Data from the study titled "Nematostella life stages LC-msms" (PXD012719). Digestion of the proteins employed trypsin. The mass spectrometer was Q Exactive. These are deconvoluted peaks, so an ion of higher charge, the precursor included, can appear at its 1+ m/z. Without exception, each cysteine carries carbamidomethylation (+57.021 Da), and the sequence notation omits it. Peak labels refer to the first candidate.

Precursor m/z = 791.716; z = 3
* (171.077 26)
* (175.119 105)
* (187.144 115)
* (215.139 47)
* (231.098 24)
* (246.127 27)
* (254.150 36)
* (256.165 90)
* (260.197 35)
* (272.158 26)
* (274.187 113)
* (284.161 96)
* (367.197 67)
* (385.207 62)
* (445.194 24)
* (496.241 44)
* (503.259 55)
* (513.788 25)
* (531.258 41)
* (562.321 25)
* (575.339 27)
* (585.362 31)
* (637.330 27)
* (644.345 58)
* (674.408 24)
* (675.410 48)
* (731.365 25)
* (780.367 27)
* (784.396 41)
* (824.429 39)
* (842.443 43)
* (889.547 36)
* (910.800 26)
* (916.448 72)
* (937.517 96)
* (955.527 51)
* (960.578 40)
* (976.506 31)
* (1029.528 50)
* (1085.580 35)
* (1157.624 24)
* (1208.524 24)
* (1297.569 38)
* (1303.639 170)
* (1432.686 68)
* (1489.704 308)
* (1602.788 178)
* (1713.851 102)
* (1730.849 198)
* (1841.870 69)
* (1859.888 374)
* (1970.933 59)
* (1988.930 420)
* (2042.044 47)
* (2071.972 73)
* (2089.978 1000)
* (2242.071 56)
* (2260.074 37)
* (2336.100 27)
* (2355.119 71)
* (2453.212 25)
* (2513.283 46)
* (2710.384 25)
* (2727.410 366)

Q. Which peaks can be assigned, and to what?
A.
mz,ion
175.119,y1 +R
637.330,y5
784.396,y6 +F
1303.639,y10
1432.686,y11 +E
1489.704,y12 +G
1602.788,y13 +I
1730.849,y14 +Q
1859.888,y15 +E
1988.930,y16 +E
2089.978,y17 +T
2260.074,y19 +GL
171.077,b2 +(+42.01)-AG
284.161,b3 +L
385.207,b4 +T
1841.870,y15-H2O
1970.933,y16-H2O
2071.972,y17-H2O
2242.071,y19-H2O
367.197,b4-H2O
496.241,b5-H2O
256.165,a3
187.144,int(LT-CO)
215.139,int(LT)
231.098,int(TE)
254.150,int(GLT-H2O)
272.158,int(GLT)

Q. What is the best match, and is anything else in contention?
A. (+42.01)-AGLTEEQIGEYREAFSLFDR
Confidence: near certain
Runners-up: none in contention

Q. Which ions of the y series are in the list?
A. y1, y5, y6, y10, y11, y12, y13, y14, y15, y16, y17 and y19.